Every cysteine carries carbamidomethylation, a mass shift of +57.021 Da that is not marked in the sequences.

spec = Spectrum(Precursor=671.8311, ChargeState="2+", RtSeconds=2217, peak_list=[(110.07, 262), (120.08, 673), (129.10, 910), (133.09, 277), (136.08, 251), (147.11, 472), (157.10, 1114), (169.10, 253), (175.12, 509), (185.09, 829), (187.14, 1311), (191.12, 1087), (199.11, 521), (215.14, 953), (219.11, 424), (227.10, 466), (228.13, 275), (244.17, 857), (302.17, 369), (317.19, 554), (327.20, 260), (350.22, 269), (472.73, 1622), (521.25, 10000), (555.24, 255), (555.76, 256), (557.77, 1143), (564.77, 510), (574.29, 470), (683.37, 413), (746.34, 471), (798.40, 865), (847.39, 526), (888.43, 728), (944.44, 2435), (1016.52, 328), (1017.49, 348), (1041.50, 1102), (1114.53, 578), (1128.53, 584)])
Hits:
1. TLSPPTGDAADAAR - 0.99
Modifications: none | Calculated monoisotopic mass: 1341.6525 Da | Explained intensity: 68% | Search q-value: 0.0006 | Protein match: DNA topoisomerase 1 (topA, A0ABX6ELX5) | Residues: 636-649
Annotation: 157.10 (internal SP-CO), 175.12 (y1), 185.09 (internal SP), 187.14 (a2), 199.11 (internal PT), 215.14 (b2), 302.17 (b3), 317.19 (y3), 472.73 (y10²⁺), 521.25 (y11²⁺), 555.76 (y12-H2O²⁺), 564.77 (y12²⁺), 574.29 (y6), 746.34 (y8), 847.39 (y9), 944.44 (y10), 1041.50 (y11), 1128.53 (y12)

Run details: This one is from Methylocystis hydrogenophila. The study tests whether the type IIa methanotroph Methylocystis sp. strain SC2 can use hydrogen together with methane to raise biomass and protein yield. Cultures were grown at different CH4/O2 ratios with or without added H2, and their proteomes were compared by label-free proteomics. Experimental condition: strain: SC2; material: cells. The digesting enzyme was trypsin. Measurements were performed with Q Exactive as the instrument.